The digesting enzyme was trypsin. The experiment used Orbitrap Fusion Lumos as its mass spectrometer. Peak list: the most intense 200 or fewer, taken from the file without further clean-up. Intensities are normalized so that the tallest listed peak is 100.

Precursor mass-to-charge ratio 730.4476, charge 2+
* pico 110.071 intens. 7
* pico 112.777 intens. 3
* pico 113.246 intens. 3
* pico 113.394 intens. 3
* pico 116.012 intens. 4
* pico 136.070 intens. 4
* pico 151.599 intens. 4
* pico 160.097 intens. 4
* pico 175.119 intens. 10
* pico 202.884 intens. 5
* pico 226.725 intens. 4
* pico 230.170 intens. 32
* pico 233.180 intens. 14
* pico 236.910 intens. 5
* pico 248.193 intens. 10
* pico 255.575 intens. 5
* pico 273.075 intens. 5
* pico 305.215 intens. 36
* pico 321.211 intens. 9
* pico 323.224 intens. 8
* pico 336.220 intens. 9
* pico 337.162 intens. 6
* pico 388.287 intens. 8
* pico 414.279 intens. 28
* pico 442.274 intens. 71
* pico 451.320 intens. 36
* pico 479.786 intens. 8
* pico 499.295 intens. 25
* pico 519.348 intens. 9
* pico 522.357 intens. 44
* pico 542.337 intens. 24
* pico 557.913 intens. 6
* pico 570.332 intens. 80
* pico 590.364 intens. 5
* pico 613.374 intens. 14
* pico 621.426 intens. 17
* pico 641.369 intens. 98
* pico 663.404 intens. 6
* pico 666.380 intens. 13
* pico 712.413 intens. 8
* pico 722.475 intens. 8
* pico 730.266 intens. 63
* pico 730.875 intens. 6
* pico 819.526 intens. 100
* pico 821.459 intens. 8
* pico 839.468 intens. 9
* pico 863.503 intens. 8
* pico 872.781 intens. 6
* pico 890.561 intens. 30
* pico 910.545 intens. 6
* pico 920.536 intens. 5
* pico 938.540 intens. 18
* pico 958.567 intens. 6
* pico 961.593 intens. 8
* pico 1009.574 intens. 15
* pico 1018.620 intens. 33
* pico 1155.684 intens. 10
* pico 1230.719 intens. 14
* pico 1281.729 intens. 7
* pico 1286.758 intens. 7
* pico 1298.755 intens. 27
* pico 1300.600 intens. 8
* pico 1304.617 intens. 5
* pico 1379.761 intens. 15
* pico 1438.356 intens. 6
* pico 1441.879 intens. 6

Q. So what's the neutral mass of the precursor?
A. Result 1458.881 Da; calc: (m/z − 1.00728) × 2.

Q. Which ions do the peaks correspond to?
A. 451.320 (y1+), 522.357 (y2+), 621.426 (y3+), 722.475 (y4+), 819.526 (y5+), 890.561 (y6+), 961.593 (y7+), 1018.620 (y8+), 442.274 (b1+), 499.295 (b2+), 570.332 (b3+), 641.369 (b4+), 839.468 (b6+), 938.540 (b7+), 1009.574 (b8+), 821.459 (b6-H2O+), 920.536 (b7-H2O+), 414.279 (a1+), 542.337 (a3+), 613.374 (a4+), 910.545 (a7+), 110.071 (immonium H), 305.215 (intact tag)

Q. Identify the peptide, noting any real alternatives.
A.
1) (+304.21)-HGAAPTVAK(+304.21) 0.99

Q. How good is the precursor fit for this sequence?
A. +0.2 ppm, based on a calculated m/z of 730.4475.

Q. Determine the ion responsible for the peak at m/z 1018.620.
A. The peak at m/z 1018.620 is assigned to y8+, which represents the last 8 residues (GAAPTVAK), charge 1+.

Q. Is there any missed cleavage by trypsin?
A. Missed sites: 0.